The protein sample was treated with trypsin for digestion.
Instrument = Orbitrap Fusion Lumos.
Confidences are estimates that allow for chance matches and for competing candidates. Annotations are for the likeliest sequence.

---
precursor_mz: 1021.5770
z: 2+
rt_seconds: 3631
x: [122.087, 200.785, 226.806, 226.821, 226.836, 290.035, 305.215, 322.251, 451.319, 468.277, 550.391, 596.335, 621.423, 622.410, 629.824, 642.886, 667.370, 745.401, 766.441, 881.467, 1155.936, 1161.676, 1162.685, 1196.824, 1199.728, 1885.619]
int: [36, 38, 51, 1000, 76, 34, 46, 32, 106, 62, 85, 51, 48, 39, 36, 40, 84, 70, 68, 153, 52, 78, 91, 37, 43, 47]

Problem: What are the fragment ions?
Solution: 881.467 [b5+]; 451.319 [y1+]; 1162.685 [y9+ 13C]; 550.391 [y2+]; 667.370 [b3+]; 1161.676 [y9+]; 766.441 [b4+]; 468.277 [b1+]; 596.335 [b2+]; 621.423 [y3+]; 305.215 [cleaved tag]

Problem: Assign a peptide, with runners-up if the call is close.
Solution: {"[+304.2071]-YQAVDPASGEVAVK[+304.2071]": "almost certain, 99%"}

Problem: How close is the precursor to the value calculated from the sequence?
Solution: Error +2.6 ppm vs. calculated m/z 1021.5743.